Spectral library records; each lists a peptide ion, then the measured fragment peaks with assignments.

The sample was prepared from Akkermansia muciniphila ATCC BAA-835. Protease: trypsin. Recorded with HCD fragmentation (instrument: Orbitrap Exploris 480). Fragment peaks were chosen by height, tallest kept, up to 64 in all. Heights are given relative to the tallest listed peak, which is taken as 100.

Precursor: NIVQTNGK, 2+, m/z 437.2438
117.102,1
129.102,6 "y1-H2O"
130.086,2 "y1-NH3"
141.102,4
147.113,3 "y1"
155.118,11
158.092,3
175.119,15
183.113,11
185.164,3 "internal IV-CO"
186.122,1 "y2-H2O"
200.139,100 "a2"
200.159,1
200.164,2
204.134,5 "y2"
211.108,1 "b2-NH3"
213.159,1 "internal IV"
216.096,1 "internal TN"
228.105,1
228.134,28 "b2"
235.107,5
263.101,3
273.117,1 "internal TNG"
283.138,1
293.149,2
301.150,3 "y3-NH3"
305.160,3
318.177,10 "y3"
322.187,99
322.229,2
323.678,2 "y6++"
327.203,3 "b3"
329.182,1 "internal VQT"
366.177,2
376.198,1
384.186,2
385.213,2
401.213,2 "y4-H2O"
402.198,5 "y4-NH3"
419.225,29 "y4"
420.177,5
428.205,1
495.217,1
500.239,2
511.260,2
512.244,4
513.234,2
529.273,7 "y5-H2O"
530.258,19 "y5-NH3"
531.255,2
547.284,20 "y5"
548.277,2
557.263,1
611.309,4
625.325,3
628.341,5 "y6-H2O"
629.332,7
646.352,85 "y6"
646.469,1
656.335,3
751.409,2
752.401,1
759.437,1 "y7"
769.421,24
Confidence: 0.99

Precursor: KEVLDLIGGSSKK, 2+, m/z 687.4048
101.107,10 "a1"
129.102,100 "y1-H2O"
130.086,9 "y1-NH3"
143.118,14
147.113,21 "y1"
183.150,6
197.165,4
216.134,7 "internal SK"
240.134,36 "b2-H2O"
241.116,6 "b2-NH3"
258.145,14 "b2"
275.208,7 "y2"
329.219,4 "a3"
339.203,10 "b3-H2O"
340.187,7 "b3-NH3"
357.214,23 "b3"
362.240,6 "y3"
371.230,4
417.210,6
442.303,7 "a4"
470.298,18 "b4"
506.293,9 "y5"
558.834,6 "y11++"
563.315,54 "y6"
574.296,7
585.325,23 "b5"
614.349,6 "b12++"
623.356,19 "y12++"
644.836,17
645.088,21
669.389,9
670.419,5 "a6"
676.399,35 "y7"
678.402,25 "prec-H2O++"
678.895,41 "prec-NH3++"
698.410,18 "b6"
773.052,8
773.388,8
783.500,4 "a7"
784.085,5
784.395,6
789.484,40 "y8"
810.749,5
811.085,7
811.500,24 "b7"
827.104,5
827.430,5
853.769,5
854.106,5
859.450,24
859.780,23
860.111,15
868.515,4 "b8"
904.511,64 "y9"
925.536,5 "b9"
999.565,4
1002.469,7
1012.566,6 "b10"
1017.594,69 "y10"
1081.585,6 "b11-H2O"
1099.600,10 "b11"
1116.663,75 "y11"
1227.698,18 "b12"
1245.706,53 "y12"
Confidence: 0.99

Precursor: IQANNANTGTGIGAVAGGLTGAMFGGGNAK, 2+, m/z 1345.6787
169.097,18
185.165,20
213.087,15
213.160,51
226.118,17
240.135,18
242.150,21 "b2"
243.110,26 "internal GNA"
311.171,13
312.228,30
354.179,13
356.194,26
429.175,13
446.236,18 "y5"
467.220,13
483.213,14
503.258,51 "y6"
554.261,29
567.319,13
571.286,14
595.280,16 "b6-NH3"
608.318,16
612.311,22 "b6"
650.326,41 "y7"
709.326,14 "b7-NH3"
726.356,14 "b7"
781.368,32 "y8"
810.376,15 "b8-NH3"
812.436,20
812.762,21
813.097,16
820.397,21
821.413,14
827.400,13 "b8"
852.400,13 "y9"
892.468,17
909.426,33 "y10"
1010.469,34 "y11"
1024.445,15
1025.466,14 "b11-NH3"
1124.558,23
1138.551,15 "b12-NH3"
1164.658,23
1165.680,15
1181.588,19
1218.148,100
1219.636,39
1237.599,41 "y14"
1238.600,57 "y14 isotope"
1253.657,15
1270.599,13
1308.640,46 "y15"
1309.633,61 "y15 isotope"
1329.226,17
1329.669,16
1337.708,92
1388.240,22
1407.729,16
1408.714,25
1409.687,15
1535.772,31 "y18"
1536.773,59
1706.874,20
1864.963,13
Confidence: 0.99

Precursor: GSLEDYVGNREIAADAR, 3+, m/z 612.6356
110.071,4
114.180,3
129.102,14
136.076,4 "Imm-Y"
145.061,2 "b2"
147.059,2
147.113,5
169.134,2
171.149,54
173.128,10
175.119,5 "y1"
186.124,3
187.108,3
197.129,3
199.144,30
201.123,6
215.139,4
240.135,9 "b3-H2O"
243.133,4
244.165,6
246.156,34 "y2"
268.166,7
286.176,11
316.151,8
343.234,22
358.163,2 "internal LED"
381.250,4
414.269,4
415.221,6
448.748,4
471.292,11
486.256,2
496.275,3
503.256,3 "y5"
514.290,6
536.779,14 "y10++"
542.333,16
585.318,3
586.311,11 "y11++"
595.349,3
596.301,2
604.353,3
607.300,2
654.384,2
667.843,19 "y12++"
685.354,5
712.436,19
725.357,32 "y13++"
753.455,3
779.369,8
780.874,7 "y14-H2O++"
789.880,30 "y14++"
827.462,41
828.426,3
846.421,6 "y15++"
884.488,3
926.465,4
940.544,14
1009.561,3
1027.578,100
1089.531,4
1126.651,6
1204.551,6
1333.605,6
Confidence: 0.99

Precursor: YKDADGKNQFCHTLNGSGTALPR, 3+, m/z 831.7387
120.081,6 "Imm-F"
129.102,100
136.076,17 "Imm-Y"
175.119,6 "y1"
255.145,6 "y2-NH3"
258.146,11
272.173,16 "y2"
275.140,8 "b2-NH3"
292.166,26 "b2"
343.161,10
359.203,11
407.193,20 "b3"
478.232,6 "b4"
593.258,25 "b5"
612.329,10 "y12++"
614.368,11 "y6"
617.382,18
690.316,11
701.399,9 "y7"
704.309,19 "b12++"
732.816,6
734.686,15 "y21+++"
740.835,7
745.829,11 "b13-H2O++"
754.833,22 "b13++"
758.417,34 "y8"
771.381,7
771.706,11
777.385,22 "y22+++"
797.380,10
802.368,7 "b14-H2O++"
811.380,19 "b14++"
814.387,7
820.067,10
820.395,17
820.719,9
823.446,7
825.743,41 "prec-H2O+++"
826.068,89 "prec-NH3+++"
826.719,28
858.421,17 "y16++"
868.396,10 "b15++"
872.459,59 "y9"
874.441,6
941.974,7 "y18-H2O++"
942.469,10 "y18-NH3++"
950.978,43 "y18++"
985.544,42 "y10"
999.983,6 "y19-NH3++"
1008.491,21 "y19++"
1035.020,6
1035.495,8 "y20-NH3++"
1044.014,26 "y20++"
1063.527,8
1064.523,12
1086.590,34 "y11"
1092.528,13 "y21-H2O++"
1093.017,24 "y21-NH3++"
1093.988,6
1101.529,75 "y21++"
1112.026,6
1223.648,7 "y12"
1227.587,8
1326.647,9 "y13"
Confidence: 0.99